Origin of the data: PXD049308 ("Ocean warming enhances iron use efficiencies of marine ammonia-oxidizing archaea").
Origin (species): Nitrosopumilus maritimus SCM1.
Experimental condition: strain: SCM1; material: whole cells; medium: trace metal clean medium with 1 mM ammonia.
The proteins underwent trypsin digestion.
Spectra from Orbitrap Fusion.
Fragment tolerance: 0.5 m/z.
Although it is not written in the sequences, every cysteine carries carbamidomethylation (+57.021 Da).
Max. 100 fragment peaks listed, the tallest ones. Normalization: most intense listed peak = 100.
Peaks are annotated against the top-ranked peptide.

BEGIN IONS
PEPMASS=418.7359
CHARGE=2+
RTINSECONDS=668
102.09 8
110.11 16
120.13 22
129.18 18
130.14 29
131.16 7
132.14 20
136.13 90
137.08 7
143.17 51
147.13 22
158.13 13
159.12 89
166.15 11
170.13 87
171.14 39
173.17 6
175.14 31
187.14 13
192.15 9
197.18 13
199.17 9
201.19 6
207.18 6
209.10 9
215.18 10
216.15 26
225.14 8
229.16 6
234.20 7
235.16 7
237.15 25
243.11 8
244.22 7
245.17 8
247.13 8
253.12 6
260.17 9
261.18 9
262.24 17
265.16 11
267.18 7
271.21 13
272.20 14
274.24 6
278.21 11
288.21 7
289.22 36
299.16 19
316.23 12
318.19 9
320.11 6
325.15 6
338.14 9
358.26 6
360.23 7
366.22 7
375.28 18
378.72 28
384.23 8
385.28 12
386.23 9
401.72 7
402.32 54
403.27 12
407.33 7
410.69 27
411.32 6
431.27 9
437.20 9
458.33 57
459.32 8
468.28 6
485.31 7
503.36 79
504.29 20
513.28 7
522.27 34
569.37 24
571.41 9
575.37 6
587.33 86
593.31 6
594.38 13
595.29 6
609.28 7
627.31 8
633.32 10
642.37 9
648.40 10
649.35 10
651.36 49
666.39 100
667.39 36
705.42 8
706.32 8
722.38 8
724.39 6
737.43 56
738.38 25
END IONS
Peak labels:
666.39	y6
136.13	Y immonium
587.33	b6-H2O
503.36	y5
737.43	y7
402.32	y4
143.17	a2
289.22	y3
667.39	y6 M+1
175.14	y1
738.38	y7 M+1
504.29	y5 M+1
272.20	y3-NH3
271.21	y3-H2O
158.13	y1-NH3
316.23	b3-H2O
403.27	y4 M+1
385.28	y4-NH3
648.40	y6-H2O
215.18	y2-NH3
384.23	y4-H2O
485.31	y5-H2O
Peptide call: VAYTLGGR [0.99]
Modified residues: none | Calculated mass: 835.4552 Da | Matched intensity: 41% | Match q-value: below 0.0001 | Protein match: Carbamoyl phosphate synthase arginine-specific large chain (Nmar_1085, A9A4K3) | Residues: 170-177 | Organism: Nitrosopumilus maritimus | Precursor neutral mass: 835.457 Da